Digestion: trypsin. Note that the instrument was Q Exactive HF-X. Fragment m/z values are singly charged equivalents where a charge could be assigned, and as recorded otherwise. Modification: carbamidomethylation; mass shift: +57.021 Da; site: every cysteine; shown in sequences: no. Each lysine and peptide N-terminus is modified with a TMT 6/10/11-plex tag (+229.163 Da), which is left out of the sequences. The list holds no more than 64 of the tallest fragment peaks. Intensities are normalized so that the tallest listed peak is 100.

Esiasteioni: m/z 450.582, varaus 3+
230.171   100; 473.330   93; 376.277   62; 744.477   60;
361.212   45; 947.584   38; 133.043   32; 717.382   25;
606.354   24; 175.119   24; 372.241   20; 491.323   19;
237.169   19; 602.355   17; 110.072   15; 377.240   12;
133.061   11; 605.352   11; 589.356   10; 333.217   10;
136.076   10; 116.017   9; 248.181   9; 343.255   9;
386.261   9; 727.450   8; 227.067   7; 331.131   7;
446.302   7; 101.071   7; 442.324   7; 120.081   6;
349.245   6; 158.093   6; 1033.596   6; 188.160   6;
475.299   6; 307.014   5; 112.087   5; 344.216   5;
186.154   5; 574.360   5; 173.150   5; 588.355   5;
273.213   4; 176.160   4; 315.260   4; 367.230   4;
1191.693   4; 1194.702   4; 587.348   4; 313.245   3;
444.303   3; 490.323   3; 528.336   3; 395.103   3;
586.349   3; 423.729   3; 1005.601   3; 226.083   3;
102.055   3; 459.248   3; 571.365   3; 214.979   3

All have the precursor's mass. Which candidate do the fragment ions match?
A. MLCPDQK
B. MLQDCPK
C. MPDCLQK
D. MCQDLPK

Choose B, MLQDCPK. In terms of matched b and y ions, the counts are 2 for A, 6 for B, 2 for C and 4 for D.

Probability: 95%
Assigned peaks: imm Q = 101.071, imm C(cam) = 133.043, cleaved tag = 230.171, y2^2+ = 237.169, a1 = 333.217, b1 = 361.212, y1 = 376.277, a2 = 446.302, y2 = 473.330, a3 = 574.360, b3 = 602.355, b4 = 717.382